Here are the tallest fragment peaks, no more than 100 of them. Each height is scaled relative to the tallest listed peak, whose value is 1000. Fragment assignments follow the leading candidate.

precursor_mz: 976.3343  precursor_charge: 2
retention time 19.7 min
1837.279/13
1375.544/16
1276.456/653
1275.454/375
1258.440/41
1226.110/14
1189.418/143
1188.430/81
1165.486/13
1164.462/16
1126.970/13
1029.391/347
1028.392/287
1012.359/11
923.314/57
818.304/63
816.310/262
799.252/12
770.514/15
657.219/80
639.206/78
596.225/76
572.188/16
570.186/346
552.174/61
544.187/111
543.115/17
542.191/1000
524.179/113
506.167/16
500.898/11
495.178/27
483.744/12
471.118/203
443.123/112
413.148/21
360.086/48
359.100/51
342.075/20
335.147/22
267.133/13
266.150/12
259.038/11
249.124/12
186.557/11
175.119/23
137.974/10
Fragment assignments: 175.119 is y1, 335.147 is y2, 495.178 is y3, 596.225 is y4, 816.310 is y6, 1028.392 is y8, 1188.430 is y9, 1275.454 is y10, 1029.391 is y8 13C
ID: [Acetyl]-C[Carbamidomethyl]DMEVSC[Carbamidomethyl]PDGYTC[Carbamidomethyl]C[Carbamidomethyl]R
Confidence in the match: 90%
Formula: C74H114N22O30S5; Error: -6.9 ppm; Intensity explained: 30%; Bond coverage: 8 of 14; Protein's organism: Homo sapiens; Order not shown by the fragments: C1-V5, P8-D9, G10-Y11

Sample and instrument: The sample under study is from Homo sapiens. Sample conditions: material: primary proximal tubular epithelial cells; method: SILAC spike-in (heavy reference), Q Exactive. Ions fragmented via HCD.